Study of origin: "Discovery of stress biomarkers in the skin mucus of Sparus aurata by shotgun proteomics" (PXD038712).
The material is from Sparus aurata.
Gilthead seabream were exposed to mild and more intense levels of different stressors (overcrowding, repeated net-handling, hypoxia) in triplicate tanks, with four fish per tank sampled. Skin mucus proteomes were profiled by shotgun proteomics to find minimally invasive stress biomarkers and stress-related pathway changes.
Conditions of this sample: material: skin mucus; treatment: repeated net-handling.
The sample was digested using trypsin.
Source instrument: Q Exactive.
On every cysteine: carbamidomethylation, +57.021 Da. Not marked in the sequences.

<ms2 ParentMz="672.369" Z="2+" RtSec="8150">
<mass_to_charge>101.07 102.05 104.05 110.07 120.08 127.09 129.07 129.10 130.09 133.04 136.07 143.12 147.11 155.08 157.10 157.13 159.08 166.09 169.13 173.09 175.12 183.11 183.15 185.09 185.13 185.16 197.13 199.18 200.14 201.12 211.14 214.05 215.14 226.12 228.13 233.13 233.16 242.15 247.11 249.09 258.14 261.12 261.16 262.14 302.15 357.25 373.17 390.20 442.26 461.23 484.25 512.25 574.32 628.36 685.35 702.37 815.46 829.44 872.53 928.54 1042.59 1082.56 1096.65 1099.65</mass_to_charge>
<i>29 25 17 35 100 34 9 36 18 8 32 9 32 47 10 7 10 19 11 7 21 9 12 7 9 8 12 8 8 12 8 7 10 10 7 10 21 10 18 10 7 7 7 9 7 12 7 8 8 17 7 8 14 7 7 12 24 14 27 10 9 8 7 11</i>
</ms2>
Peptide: GPFNLLQLAQDK
Match probability: 0.99
PTMs: none
Molecular formula: C61H98N16O18
Calculated monoisotopic mass: 1342.7245 Da
Explained intensity: 44%
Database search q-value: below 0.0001
Source protein: Grainyhead-like transcription factor 1 (GRHL1, A0A671YQB3)
Protein positions: 121-132
Species: Sparus aurata
Peak annotations: 101.07 [Imm-Q], 120.08 [Imm-F], 127.09 [a2], 129.10 [y1-H2O], 130.09 [y1-NH3], 147.11 [y1], 155.08 [b2], 262.14 [y2], 302.15 [b3], 373.17 [y3-NH3], 390.20 [y3], 461.23 [y4], 512.25 [b5-NH3], 574.32 [y5], 685.35 [y6-NH3], 702.37 [y6], 815.46 [y7], 928.54 [y8], 1042.59 [y9]